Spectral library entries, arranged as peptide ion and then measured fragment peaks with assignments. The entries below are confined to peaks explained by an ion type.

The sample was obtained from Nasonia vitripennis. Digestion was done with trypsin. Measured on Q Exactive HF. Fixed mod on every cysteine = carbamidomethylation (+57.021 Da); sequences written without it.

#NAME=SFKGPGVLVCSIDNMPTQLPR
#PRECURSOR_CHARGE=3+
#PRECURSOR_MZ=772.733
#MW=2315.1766
[175.118,10] y1
[201.123,12] SI internal
[207.111,8] a2
[229.117,6] ID internal
[272.171,21] y2
[356.211,15] y6 2+
[385.255,8] y3
[614.362,8] y5
[673.369,11] b7
[711.413,100] y6
[786.453,12] b8
[842.455,14] y7
[885.511,7] b9
[956.502,17] y8
[1054.493,6] y9-NH3
[1071.522,30] y9
[1271.626,7] y11
[1431.656,6] y12
Confidence: 0.99

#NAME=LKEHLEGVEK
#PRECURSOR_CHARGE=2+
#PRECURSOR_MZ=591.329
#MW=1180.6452
[84.081,14] imm(K-NH3)
[86.097,10] imm(L/I)
[110.072,6] imm(H)
[129.102,100] y1-H2O
[130.086,12] y1-NH3
[147.112,25] y1
[242.186,14] b2
[258.144,12] y2-H2O
[276.156,9] y2
[371.228,12] b3
[406.219,6] y7 2+
[432.246,10] y4
[461.735,7] y8-H2O 2+
[534.789,21] y9 2+
[561.287,10] y5
[674.376,14] y6
[811.434,26] y7
[906.511,8] b8
[922.467,7] y8-H2O
[940.473,37] y8
[1035.541,7] b9
Confidence: 0.99

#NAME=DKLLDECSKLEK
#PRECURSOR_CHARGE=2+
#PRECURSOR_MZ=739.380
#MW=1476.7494
[102.055,7] imm(E)
[129.102,100] y1-H2O
[130.086,13] y1-NH3
[147.112,17] y1
[226.118,22] b2-H2O
[227.101,7] b2-NH3
[242.184,5] KL internal
[243.132,7] LE internal
[244.129,20] b2
[258.143,5] y2-H2O
[339.201,14] b3-H2O
[357.210,17] b3
[470.293,5] b4
[681.858,12] y11 2+
[730.859,4] parent-NH3 2+
[764.393,5] y6
[893.427,12] y7
[991.434,6] y8-NH3
[1008.460,26] y8
[1121.553,30] y9
[1234.621,18] y10
Confidence: 0.99

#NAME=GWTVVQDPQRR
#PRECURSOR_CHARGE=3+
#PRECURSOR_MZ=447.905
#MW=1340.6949
[101.071,11] imm(Q)
[175.118,43] y1
[216.113,43] a2
[244.109,27] b2
[278.669,86] y4 2+
[449.746,38] y7 2+
[499.280,33] y8 2+
[539.301,12] y4-NH3
[549.803,100] y9 2+
[556.332,18] y4
Confidence: 0.99

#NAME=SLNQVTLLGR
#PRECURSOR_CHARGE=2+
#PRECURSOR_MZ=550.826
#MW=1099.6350
[84.045,14] imm(Q-NH3)
[86.097,100] imm(L/I)
[87.056,14] imm(N)
[101.071,12] imm(Q)
[173.128,56] a2
[175.119,31] y1
[183.113,8] b2-H2O
[201.123,30] b2
[232.140,14] y2
[243.108,23] NQ internal
[345.222,10] y3
[458.309,9] y4
[559.355,63] y5
[658.425,36] y6
[786.480,17] y7
[900.527,23] y8
Confidence: 0.99

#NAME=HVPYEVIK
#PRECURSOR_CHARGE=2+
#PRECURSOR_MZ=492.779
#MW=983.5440
[70.066,10] imm(P)
[72.081,26] imm(V)
[84.045,13] imm(E-H2O)
[84.081,20] imm(K-NH3)
[86.097,65] imm(L/I)
[102.055,30] imm(E)
[110.071,35] imm(H)
[129.102,41] y1-H2O
[130.086,11] y1-NH3
[136.075,10] imm(Y)
[147.112,26] y1
[209.139,100] a2
[237.134,64] b2
[260.196,8] y2
[261.123,6] PY internal
[359.265,5] y3
[390.164,20] PYE internal
[489.233,25] VPYE internal
[602.315,6] PYEVI internal
[626.296,6] b5
[748.422,48] y6
Confidence: 0.99